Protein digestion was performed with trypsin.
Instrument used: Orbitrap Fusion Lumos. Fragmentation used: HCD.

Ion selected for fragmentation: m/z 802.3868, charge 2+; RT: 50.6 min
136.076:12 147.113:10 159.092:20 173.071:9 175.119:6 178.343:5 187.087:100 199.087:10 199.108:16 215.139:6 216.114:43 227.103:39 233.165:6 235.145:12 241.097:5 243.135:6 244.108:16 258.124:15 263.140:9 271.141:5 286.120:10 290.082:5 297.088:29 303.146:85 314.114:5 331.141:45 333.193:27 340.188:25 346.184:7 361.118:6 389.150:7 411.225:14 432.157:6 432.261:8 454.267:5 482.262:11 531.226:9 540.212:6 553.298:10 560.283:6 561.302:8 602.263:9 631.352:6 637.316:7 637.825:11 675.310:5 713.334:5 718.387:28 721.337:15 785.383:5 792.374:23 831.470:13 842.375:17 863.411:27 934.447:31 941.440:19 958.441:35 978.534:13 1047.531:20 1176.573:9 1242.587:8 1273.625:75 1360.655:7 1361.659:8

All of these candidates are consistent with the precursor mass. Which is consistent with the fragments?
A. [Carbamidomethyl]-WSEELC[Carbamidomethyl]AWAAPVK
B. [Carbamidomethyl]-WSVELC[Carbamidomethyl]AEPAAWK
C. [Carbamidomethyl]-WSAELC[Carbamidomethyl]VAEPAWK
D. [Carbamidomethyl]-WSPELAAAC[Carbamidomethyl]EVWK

Option D: [Carbamidomethyl]-WSPELAAAC[Carbamidomethyl]EVWK.

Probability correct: 85%
Interpreted peaks: y1 = 147.113, y2 = 333.193, y3 = 432.261, y4 = 561.302, y5 = 721.337, y6 = 792.374, y7 = 863.411, y8 = 934.447, y9 = 1047.531, y10 = 1176.573, y11 = 1273.625, y11(2+) = 637.316, y12 = 1360.655, b1 = 244.108, b2 = 331.141, a1 = 216.114, a2 = 303.146, internal-PE-CO = 199.108, internal-EL-CO = 215.139, internal-PE = 227.103, internal-EL = 243.135, internal-C[Carbamidomethyl]E = 290.082, internal-PEL = 340.188, internal-AC[Carbamidomethyl]E = 361.118, internal-C[Carbamidomethyl]EV = 389.150, internal-PELA = 411.225, internal-AAC[Carbamidomethyl]E = 432.157, internal-PELAA = 482.262, internal-PELAAA = 553.298, immonium W = 159.092, y12 M+1 = 1361.659